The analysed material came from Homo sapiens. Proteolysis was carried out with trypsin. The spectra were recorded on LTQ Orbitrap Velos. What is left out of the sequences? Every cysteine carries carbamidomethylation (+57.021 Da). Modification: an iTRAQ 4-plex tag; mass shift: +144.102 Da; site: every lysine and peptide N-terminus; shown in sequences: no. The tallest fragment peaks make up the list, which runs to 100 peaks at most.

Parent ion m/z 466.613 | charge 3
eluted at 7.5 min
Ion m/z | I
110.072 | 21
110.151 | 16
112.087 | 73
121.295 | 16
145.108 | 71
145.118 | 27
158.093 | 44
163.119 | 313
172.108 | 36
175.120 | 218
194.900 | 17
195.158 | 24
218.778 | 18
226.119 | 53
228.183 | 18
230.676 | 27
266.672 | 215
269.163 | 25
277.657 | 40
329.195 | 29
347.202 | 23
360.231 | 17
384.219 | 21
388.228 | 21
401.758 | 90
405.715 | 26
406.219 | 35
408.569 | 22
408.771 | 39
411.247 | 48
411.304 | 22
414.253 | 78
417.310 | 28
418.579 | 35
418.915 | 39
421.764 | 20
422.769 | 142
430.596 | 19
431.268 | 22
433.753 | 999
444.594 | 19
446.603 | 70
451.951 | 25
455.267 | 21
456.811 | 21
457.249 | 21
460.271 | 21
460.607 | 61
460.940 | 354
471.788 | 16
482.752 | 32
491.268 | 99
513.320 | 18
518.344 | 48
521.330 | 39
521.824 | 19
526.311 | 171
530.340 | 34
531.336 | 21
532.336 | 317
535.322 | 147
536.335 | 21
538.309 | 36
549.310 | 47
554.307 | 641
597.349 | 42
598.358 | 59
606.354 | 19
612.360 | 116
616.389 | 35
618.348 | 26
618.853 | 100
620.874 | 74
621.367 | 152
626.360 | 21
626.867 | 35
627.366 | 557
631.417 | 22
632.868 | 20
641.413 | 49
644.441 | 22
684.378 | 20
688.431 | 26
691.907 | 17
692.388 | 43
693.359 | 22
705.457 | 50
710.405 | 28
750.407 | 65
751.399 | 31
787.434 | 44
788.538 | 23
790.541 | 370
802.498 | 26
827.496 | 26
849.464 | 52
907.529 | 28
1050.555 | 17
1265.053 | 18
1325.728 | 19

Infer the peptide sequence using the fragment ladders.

The precursor sits at m/z 466.613 with charge 3+, so the neutral mass is 1396.817 Da.

In the y series, reading runs from the C-terminus and begins at water plus a proton (19.018):
y1 175.120: +156.102 = R
y3 329.195: +154.075 = a gap, perhaps G + P
y4 457.249: +128.054 = Q
y5 554.307: +97.058 = P
y6 710.405: +156.098 = R
Subtracting the last y ion from MH+: 687.42 = an unread stretch

From the N-terminus, the b series, with one proton (1.007) as its origin:
b1 417.310: +416.303 = K(+144.10) with the terminal +144.10
b2 532.336: +115.026 = D
b? 688.431: +156.095 = a gap, perhaps R, or G + V

Partial sequence: KD{156.095}RPQ{154.075}R.

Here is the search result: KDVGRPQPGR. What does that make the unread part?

VG accounts for the 156.095 gap (calc. 156.090).
PG accounts for the 154.075 gap (calc. 154.074).
Calculated mass 1396.814 Da; observed 1396.817 Da.

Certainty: confident, 99%
Ions assigned:
  175.120 y1
  329.195 y3
  457.249 y4
  554.307 y5
  277.657 y5 2+
  710.405 y6
  384.219 y7 2+
  433.753 y8 2+
  491.268 y9 2+
  417.310 b1
  532.336 b2
  266.672 b2 2+
  688.431 b4
  422.769 b5 2+
  535.322 b7 2+
  612.360 b9 2+
  158.093 y1-NH3
  750.407 y7-NH3
  482.752 y9-NH3 2+
  827.496 b5-NH3
  414.253 b5-NH3 2+
  460.607 precursor-H2O 3+
  460.940 precursor-NH3 3+
  226.119 int(PQ)
  112.087 immonium R-NH3
  145.108 cleaved tag
  751.399 y7-NH3 iso1